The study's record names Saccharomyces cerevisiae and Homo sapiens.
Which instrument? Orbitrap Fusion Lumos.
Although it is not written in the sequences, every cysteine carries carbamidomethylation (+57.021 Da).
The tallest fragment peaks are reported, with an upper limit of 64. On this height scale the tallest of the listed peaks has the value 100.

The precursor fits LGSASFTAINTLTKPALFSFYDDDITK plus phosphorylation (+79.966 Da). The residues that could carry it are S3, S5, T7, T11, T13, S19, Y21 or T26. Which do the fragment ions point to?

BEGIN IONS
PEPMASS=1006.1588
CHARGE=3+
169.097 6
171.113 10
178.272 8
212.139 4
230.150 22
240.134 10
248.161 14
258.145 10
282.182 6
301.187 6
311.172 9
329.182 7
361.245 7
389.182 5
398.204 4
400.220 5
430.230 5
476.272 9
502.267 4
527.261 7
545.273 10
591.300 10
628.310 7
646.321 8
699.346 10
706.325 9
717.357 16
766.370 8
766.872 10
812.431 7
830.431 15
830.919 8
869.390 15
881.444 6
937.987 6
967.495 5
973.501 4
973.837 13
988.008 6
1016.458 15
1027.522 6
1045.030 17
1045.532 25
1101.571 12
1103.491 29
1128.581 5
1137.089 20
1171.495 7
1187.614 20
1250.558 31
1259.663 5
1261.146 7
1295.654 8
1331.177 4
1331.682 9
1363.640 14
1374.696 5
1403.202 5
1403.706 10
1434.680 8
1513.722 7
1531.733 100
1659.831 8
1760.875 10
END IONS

There is a fit between b(3) at 258.145 and b(4) at 329.182 and S5, and none between b(3) at 258.145 and b(4) at 329.182 and S3. The modification must be on S5, not on T7, to fit y(21)^2+ at 1187.614 and y(22)^2+ at 1261.146. The fragment evidence, y(18)^2+ at 1045.030, y(20)^2+ at 1137.089 and y(21)^2+ at 1187.614, agrees with S5 but not with T11. The site turns out to be S5: LGSAS(+79.97)FTAINTLTKPALFSFYDDDITK.

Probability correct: 95%
Marked peaks: {"1531.733": "y(13)", "1250.558": "y(10)", "1103.491": "y(9)", "1045.532": "b(11)-H3PO4", "230.150": "a(3)", "1137.089": "y(20)^2+", "1187.614": "y(21)^2+", "1045.030": "y(18)^2+", "717.357": "b(8)-H3PO4", "1016.458": "y(8)", "869.390": "y(7)", "1363.640": "y(11)", "248.161": "y(2)", "973.837": "precursor-H3PO4^3+ 13C", "1101.571": "y(19)^2+", "171.113": "b(2)", "591.300": "y(5)", "1760.875": "y(15)", "258.145": "b(3)", "1403.706": "y(26)-H3PO4^2+ 13C", "545.273": "b(6)-H3PO4", "240.134": "b(3)-H2O", "766.872": "y(13)^2+ 13C", "1331.682": "y(24)-H3PO4^2+ 13C", "476.272": "y(4)", "706.325": "y(6)", "311.172": "b(4)-H2O", "1295.654": "y(23)-H3PO4^2+", "766.370": "y(13)^2+", "1434.680": "y(12)", "1659.831": "y(14)", "646.321": "b(7)-H3PO4", "361.245": "y(3)", "1261.146": "y(22)^2+", "1513.722": "y(13)-H2O", "329.182": "b(4)", "282.182": "int. PAL", "988.008": "y(17)^2+", "169.097": "int. PA", "301.187": "a(4)", "1128.581": "y(20)-NH3^2+", "1403.202": "y(26)-H3PO4^2+", "1374.696": "y(25)-H3PO4^2+", "1259.663": "b(13)-H3PO4", "430.230": "int. NTLT", "400.220": "int. TAIN", "398.204": "b(5)-H3PO4", "1331.177": "y(24)-H3PO4^2+", "973.501": "precursor-H3PO4^3+"}